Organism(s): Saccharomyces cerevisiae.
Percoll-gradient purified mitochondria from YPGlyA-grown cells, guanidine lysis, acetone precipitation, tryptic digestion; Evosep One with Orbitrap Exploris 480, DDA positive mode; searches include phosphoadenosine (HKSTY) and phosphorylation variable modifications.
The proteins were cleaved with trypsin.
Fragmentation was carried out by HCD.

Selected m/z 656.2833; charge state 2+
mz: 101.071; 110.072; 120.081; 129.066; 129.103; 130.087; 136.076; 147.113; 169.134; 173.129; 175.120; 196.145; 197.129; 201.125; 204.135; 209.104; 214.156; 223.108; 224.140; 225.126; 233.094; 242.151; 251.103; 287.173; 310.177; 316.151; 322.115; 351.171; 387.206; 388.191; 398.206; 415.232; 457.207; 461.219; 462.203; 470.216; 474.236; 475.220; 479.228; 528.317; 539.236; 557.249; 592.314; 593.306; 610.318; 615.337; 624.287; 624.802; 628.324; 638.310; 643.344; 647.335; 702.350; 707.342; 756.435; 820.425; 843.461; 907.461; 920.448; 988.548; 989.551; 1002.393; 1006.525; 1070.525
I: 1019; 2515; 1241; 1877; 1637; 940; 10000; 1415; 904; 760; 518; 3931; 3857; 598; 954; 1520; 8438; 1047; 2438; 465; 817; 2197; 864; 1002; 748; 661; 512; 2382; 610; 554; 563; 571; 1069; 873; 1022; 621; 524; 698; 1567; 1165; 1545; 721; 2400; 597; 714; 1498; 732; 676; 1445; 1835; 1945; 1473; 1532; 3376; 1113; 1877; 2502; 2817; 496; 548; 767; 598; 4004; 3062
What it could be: unknown
Observed mass: 1310.552 Da